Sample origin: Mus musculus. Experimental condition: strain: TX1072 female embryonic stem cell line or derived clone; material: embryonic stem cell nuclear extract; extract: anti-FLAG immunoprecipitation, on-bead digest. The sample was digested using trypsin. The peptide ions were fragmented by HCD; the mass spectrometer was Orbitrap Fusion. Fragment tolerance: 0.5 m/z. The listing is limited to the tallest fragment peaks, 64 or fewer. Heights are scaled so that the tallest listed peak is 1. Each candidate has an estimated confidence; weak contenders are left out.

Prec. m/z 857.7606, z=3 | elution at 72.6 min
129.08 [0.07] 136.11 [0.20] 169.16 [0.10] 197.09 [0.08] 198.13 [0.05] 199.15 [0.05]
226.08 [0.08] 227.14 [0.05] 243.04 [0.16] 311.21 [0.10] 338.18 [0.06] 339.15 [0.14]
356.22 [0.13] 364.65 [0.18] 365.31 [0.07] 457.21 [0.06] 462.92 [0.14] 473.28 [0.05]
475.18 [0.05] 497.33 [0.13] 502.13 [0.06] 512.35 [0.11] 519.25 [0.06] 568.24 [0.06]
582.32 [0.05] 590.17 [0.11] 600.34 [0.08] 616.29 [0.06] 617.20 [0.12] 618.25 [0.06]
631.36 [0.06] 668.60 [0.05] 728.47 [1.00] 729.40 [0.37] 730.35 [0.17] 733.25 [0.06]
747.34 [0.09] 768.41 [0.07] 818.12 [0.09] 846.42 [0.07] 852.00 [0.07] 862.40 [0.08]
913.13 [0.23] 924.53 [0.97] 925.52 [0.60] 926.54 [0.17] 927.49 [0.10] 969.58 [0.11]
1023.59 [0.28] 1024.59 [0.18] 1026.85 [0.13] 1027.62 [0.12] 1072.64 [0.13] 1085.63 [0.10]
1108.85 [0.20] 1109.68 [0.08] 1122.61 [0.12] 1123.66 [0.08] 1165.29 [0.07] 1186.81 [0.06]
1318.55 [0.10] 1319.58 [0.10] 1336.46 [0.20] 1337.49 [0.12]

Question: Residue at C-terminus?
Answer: Lysine, written K.

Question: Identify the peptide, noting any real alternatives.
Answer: QNLYDLDEDDDIVVPVPPKQMK 0.99

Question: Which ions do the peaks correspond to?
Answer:
129.08 y1-H2O
136.11 Y immonium
226.08 b2-NH3
243.04 b2
338.18 b3-H2O
339.15 b3-NH3
356.22 b3
364.65 y6^2
462.92 y8^2
502.13 b4-NH3
512.35 y9^2
519.25 b4
616.29 b5-H2O
617.20 b5-NH3
618.25 b5-NH3 13C
631.36 y5
728.47 y6
729.40 y6 13C
747.34 b6
846.42 y15-H2O^2
852.00 precursor-H2O^3
862.40 b7
913.13 y16^2
924.53 y8
925.52 y8 13C
969.58 y17^2
1023.59 y9
1024.59 y9 13C
1026.85 y18^2
1108.85 y19^2
1122.61 y10
1123.66 y10 13C
1165.29 y20^2
1336.46 b11
1337.49 b11 13C